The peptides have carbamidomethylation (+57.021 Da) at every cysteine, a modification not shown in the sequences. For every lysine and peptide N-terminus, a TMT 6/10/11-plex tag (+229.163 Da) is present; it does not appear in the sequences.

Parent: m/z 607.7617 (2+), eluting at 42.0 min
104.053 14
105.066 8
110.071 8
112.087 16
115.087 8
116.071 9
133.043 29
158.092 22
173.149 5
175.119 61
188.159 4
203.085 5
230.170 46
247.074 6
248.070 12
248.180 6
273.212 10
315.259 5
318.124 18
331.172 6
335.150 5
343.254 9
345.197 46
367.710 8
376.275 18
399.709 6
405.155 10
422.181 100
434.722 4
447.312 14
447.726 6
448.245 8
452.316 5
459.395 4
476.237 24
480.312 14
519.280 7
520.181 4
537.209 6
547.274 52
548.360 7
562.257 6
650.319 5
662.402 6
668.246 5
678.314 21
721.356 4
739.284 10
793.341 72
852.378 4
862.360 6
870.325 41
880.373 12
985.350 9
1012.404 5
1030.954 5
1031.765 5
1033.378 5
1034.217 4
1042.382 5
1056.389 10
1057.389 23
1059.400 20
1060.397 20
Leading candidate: DMAMDSCR (confidence 99%)
Molecular formula: C43[13C]4H80N13[15N]O17S3
Calculated mass: 1213.5093 Da
Precursor mass error: -0.3 ppm
Cleavages seen: 7 of 7
Protein match: Multifunctional procollagen lysine hydroxylase and glycosyltransferase LH3 (Plod3, Q9R0E1)
Location: 376-383
Observed mass: 1213.509 Da
Assignments: 175.12 [y1], 335.15 [y2], 422.18 [y3], 537.21 [y4], 668.25 [y5], 739.28 [y6], 870.33 [y7], 345.20 [b1], 476.24 [b2], 547.27 [b3], 678.31 [b4], 793.34 [b5], 880.37 [b6], 158.09 [y1-NH3], 318.12 [y2-NH3], 405.16 [y3-NH3], 520.18 [y4-NH3], 862.36 [b6-H2O], 448.25 [a2], 519.28 [a3], 650.32 [a4], 852.38 [a6], 203.09 [int MA], 247.07 [int MD], 248.07 [int SC], 104.05 [immonium M], 112.09 [immonium R-NH3], 133.04 [immonium C(cam)], 230.17 [intact tag]

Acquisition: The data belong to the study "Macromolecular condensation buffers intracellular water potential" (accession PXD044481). Biological source: Mus musculus. Sample details: material: primary lung fibroblasts; tmt channels: control, hypoosmotic, hyperosmotic, low temperature, high temperature (duplicates) mixed in one run. For digestion, trypsin was used. Fragmentation was carried out by HCD, with Q Exactive as the instrument.